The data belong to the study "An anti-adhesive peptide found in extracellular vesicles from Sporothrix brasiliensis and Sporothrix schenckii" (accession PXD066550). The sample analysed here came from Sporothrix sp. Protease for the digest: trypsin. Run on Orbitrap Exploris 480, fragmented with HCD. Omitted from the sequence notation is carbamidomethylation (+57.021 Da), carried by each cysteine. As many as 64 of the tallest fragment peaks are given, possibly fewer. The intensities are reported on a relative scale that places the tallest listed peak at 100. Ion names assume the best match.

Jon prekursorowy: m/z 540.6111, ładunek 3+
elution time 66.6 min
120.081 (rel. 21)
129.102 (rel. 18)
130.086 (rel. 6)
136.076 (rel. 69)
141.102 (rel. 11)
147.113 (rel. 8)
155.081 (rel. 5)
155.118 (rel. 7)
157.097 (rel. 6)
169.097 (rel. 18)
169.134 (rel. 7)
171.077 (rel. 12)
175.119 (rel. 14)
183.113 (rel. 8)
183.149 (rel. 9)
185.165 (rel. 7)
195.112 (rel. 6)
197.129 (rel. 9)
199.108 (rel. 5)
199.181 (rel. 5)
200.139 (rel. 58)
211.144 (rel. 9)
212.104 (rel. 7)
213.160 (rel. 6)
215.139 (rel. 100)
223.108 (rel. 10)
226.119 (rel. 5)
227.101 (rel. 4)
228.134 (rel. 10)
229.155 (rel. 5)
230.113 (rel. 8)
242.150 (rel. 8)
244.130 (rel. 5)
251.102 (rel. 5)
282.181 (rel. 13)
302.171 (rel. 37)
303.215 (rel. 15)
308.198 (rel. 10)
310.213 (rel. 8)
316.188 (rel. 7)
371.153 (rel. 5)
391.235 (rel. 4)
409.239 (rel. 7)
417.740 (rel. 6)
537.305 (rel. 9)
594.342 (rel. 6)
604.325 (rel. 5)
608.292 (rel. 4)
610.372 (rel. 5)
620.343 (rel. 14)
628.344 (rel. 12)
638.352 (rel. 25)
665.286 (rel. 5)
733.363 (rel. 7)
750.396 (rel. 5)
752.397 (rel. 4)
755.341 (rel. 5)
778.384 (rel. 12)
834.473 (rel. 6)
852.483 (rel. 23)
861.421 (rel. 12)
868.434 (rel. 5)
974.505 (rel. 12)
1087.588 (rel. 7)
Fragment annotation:
* 175.119 = y1 +R
* 303.215 = y2 +K
* 604.325 = y4 +WD
* 733.363 = y5 +E
* 861.421 = y6 +Q
* 974.505 = y7 +L
* 1087.588 = y8 +L
* 628.344 = y10^2 +PA
* 251.102 = b2 +YS
* 223.108 = a2
* 282.181 = PAL internal
* 136.076 = immonium Y
Candidate: YSNPALLQEWDKR
Probability: 0.99
Next best: none in contention
Chemical formula: C73H110N20O22
Error: +0.7 ppm
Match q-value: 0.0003
Precursor neutral mass: 1618.811 Da